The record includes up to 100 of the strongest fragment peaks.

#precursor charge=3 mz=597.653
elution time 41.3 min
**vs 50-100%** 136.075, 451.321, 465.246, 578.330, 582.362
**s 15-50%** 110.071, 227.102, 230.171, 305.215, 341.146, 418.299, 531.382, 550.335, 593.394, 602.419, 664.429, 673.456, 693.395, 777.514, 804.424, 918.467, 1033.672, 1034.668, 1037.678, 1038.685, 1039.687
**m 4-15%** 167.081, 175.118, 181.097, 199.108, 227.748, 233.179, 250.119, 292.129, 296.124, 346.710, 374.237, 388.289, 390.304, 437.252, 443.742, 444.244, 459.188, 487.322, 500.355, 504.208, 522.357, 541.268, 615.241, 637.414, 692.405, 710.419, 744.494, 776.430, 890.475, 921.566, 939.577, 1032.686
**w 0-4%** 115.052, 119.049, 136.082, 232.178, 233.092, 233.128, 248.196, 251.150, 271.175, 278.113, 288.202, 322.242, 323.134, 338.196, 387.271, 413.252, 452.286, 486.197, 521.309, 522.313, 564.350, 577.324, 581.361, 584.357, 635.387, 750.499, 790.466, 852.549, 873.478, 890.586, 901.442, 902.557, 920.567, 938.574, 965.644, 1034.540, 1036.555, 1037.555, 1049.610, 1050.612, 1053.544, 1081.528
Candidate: [TMTpro]-C[Carbamidomethyl]LPENYQMK[TMTpro] [0.99]
Modifications: a TMTpro tag on the N-terminus, carbamidomethylation on C1 and a TMTpro tag on K9; Chemical formula: C66[13C]14H129N15[15N]4O22S2; Monoisotopic mass: 1789.9352 Da; Intensity explained: 52%; Bond coverage: 7 of 8; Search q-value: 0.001; Specificity: one end was not made by the enzyme
What each peak is: 451.321 [y1], 582.362 [y2], 710.419 [y3], 873.478 [y4], 465.246 [b1], 578.330 [b2], 804.424 [b4], 918.467 [b5], 1081.528 [b6], 564.350 [y2-H2O], 692.405 [y3-H2O], 693.395 [y3-NH3], 901.442 [b5-NH3], 550.335 [a2], 776.430 [a4], 890.475 [a5], 1053.544 [a6], 199.108 [int(PE-CO)], 227.102 [int(PE)], 250.119 [int(NY-CO)], 278.113 [int(NY)], 292.129 [int(YQ)], 323.134 [int(PEN-H2O)], 341.146 [int(PEN)], 504.208 [int(PENY)], 136.075 [imm(Y)], 305.215 [whole tag]

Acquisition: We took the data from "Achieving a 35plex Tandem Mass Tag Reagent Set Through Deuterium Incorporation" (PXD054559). Species of origin: Homo sapiens. Sample conditions: material: cells. Enzyme: trypsin. Note that fragmentation was by HCD.